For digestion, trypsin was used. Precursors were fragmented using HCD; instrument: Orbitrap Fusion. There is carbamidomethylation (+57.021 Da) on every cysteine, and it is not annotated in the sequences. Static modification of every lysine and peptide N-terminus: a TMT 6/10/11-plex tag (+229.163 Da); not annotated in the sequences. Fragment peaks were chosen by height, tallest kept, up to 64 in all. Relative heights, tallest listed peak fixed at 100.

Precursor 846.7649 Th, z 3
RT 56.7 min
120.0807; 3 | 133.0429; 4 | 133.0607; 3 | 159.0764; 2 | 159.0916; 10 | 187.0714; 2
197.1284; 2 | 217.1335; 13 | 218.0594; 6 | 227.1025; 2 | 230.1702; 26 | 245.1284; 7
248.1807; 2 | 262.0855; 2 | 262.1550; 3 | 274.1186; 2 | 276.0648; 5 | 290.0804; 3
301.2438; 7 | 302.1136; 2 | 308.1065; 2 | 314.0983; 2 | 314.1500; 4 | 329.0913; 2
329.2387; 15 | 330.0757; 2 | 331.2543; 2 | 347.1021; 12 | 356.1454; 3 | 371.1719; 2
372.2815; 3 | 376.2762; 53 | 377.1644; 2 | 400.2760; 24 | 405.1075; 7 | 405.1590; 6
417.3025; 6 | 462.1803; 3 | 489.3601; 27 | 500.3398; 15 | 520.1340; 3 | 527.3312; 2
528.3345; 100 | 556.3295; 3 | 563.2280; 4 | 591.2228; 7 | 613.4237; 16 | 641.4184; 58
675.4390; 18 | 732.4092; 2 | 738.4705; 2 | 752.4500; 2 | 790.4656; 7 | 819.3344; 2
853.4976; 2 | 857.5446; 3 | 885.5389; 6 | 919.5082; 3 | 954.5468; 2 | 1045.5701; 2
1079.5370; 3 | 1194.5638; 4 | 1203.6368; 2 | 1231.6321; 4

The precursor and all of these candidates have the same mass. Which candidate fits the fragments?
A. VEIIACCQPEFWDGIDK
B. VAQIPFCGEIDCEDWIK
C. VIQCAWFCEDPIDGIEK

Result: B, VAQIPFCGEIDCEDWIK.

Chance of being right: 99%
Annotated peaks:
mz,ion
528.3345,b3
641.4184,b4
376.2762,y1
489.3601,y2
230.1702,intact tag
400.2760,b2
675.4390,y3
613.4237,a4
329.2387,b1
500.3398,a3
217.1335,int PF-28
347.1021,int CGE
159.0916,imm. W
405.1075,int DCE
790.4656,y4
301.2438,a1
245.1284,int PF
591.2228,int PFCGE
405.1590,int PFC
885.5389,b6
218.0594,int CG
276.0648,int DC
1231.6321,b9
133.0429,imm. C(cam)
1194.5638,y7
919.5082,y5
290.0804,int CE
857.5446,a6
1079.5370,y6
520.1340,int DCED
120.0807,imm. F
462.1803,int PFCG
372.2815,a2
274.1186,int DW-28
738.4705,b5
262.0855,int CE-28
329.0913,int CGE-18
308.1065,int FC
1203.6368,a9
187.0714,int GE
1045.5701,b7
159.0764,int GE-28
302.1136,int DW